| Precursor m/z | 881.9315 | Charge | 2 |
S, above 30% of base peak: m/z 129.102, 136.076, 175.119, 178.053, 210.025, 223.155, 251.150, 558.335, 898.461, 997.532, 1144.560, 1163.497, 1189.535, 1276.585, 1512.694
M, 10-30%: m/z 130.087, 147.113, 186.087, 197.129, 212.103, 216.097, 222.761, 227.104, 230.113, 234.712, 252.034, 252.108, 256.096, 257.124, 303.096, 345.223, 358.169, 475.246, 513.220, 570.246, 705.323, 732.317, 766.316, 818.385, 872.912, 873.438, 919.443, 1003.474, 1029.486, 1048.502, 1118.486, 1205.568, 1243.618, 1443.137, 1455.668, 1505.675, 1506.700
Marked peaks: y1 = 175.12 | a2 = 223.16 | b2 = 251.15 | y6 = 558.34 | b7 = 766.32 | precursor-H2O(2+) = 872.91 | y10 = 898.46 | y11 = 997.53 | y13 = 1243.62 | y15 = 1455.67 | y16 = 1512.69
Proposed peptides:
#1 HLGPDMDVPAGDIGVGGR | 0.90
Mods: none; Elemental formula: C74H119N23O25S; Monoisotopic mass: 1761.8468 Da; Mass error: +0.9 ppm; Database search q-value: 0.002; Observed mass: 1761.848 Da; Residues whose order the peaks leave open: H1-L2, P4-D5, M6-D7, P9-D12, I13-G17

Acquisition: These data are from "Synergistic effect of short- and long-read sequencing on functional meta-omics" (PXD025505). Sample details: organism: human gut metagenome; material: feces; clinical group: healthy; extract: protein fraction from sequential DNA/RNA/protein extraction, in-gel tryptic digest. The enzyme used for digestion was trypsin. Instrument for these spectra: Q Exactive HF.